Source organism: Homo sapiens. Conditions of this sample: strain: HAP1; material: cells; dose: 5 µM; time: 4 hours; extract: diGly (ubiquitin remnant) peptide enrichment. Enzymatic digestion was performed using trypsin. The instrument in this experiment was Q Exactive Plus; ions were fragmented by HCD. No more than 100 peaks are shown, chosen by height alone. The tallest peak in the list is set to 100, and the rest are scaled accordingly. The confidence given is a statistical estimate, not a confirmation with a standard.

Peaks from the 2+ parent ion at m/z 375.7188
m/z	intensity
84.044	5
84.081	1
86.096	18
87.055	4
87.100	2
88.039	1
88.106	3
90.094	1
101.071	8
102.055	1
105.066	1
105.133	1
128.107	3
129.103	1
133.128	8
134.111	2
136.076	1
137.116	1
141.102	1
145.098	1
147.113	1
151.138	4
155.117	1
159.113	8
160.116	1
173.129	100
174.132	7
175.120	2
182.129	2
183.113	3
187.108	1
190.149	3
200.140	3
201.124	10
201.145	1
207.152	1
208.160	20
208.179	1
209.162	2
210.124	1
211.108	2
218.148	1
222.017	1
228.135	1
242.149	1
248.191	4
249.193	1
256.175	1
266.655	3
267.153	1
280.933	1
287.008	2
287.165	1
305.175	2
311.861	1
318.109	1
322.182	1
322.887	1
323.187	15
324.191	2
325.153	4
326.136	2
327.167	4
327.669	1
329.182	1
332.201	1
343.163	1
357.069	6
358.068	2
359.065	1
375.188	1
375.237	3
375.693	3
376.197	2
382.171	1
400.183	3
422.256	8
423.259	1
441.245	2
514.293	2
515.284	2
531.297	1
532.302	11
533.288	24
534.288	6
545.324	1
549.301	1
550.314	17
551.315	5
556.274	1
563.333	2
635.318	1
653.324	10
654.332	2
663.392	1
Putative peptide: SIQVDGK[Label:2H(4)], 99%
PTMs: a SILAC label on K7
Chemical formula: C31H51[2H]4N9O12
Precursor mass error: +1.2 ppm
Bonds covered: 6 of 6
Precursor neutral mass: 749.423 Da
Interpreted peaks:
84.044 immonium Q-17
86.096 immonium L/I
87.100 immonium L/I 13C
88.039 immonium D
101.071 immonium Q
133.128 y1-18
134.111 y1-17
151.138 y1
173.129 a2
174.132 a2 13C
183.113 b2-18
190.149 y2-18
200.140 int(QV-28)
201.124 b2
201.145 int(QV-28) 13C
208.160 y2
209.162 y2 13C
228.135 int(QV)
242.149 int(IQ)
266.655 y5-18(2+)
305.175 y3-18
323.187 y3
324.191 y3 13C
329.182 b3
332.201 y6(2+)
343.163 int(QVD)
400.183 int(QVDG)
422.256 y4
423.259 y4 13C
532.302 y5-18
533.288 y5-17
534.288 y5-17 13C
550.314 y5
551.315 y5 13C
663.392 y6